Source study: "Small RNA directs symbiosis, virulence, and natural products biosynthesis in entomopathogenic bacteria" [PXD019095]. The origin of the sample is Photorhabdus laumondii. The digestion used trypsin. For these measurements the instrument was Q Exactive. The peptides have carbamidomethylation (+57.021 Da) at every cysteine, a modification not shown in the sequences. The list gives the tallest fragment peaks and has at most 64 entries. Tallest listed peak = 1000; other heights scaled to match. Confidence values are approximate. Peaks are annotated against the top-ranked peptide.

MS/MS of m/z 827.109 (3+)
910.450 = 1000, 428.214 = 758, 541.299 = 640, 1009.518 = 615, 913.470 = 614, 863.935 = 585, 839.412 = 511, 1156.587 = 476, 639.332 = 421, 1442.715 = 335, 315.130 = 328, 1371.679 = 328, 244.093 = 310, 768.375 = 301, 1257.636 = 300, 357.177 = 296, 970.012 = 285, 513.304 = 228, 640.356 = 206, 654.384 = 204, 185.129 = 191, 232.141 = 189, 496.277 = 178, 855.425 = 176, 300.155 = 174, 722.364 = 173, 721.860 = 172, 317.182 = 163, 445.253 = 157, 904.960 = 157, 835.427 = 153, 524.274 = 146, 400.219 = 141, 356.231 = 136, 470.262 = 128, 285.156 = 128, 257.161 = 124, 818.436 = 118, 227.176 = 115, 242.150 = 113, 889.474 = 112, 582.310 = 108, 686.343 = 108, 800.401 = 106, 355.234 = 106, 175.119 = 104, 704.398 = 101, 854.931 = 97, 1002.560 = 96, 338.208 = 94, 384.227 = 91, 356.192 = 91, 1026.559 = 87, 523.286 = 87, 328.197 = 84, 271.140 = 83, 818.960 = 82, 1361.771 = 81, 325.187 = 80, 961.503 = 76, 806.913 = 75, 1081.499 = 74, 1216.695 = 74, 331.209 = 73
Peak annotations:
y1 175.119
b2 185.129
int. LI 227.176
y2 232.141
int. QL 242.150
int. DQ 244.093
int. NVG 271.140
int. GGGI 285.156
b3 300.155
int. ADQ 315.130
y3 331.209
int. QLI 355.234
int. GIAN 356.192
int. DQL 357.177
a4 400.219
b4 428.214
y4 445.253
int. DQLI 470.262
a5 513.304
b5-18 523.286
b5-17 524.274
b5 541.299
y5 582.310
y6 639.332
b6 654.384
y13^2 686.343
y14^2 721.860
y14^2+i 722.364
y7 768.375
y16^2 806.913
y17^2 835.427
y8 839.412
y18-18^2 854.931
y18-17^2 855.425
y18^2 863.935
y19-17^2 904.960
y9 910.450
y19^2 913.470
y20-17^2 961.503
y20^2 970.012
y10 1009.518
y21^2 1026.559
y11 1156.587
y12 1257.636
y13 1371.679
y14 1442.715
Proposed sequence: IADQLIVGGGIANTFVAAEGHNVGR
Estimated confidence: very high, 99%
PTMs: none
Chemical formula: C108H175N33O34
Bond coverage: 22 of 24
Protein: Phosphoglycerate kinase (pgk, Q7N7Z5)
Position in protein: 207-231
Observed mass: 2478.305 Da
Order not fixed by the main ion series: I1-A2, G10-I11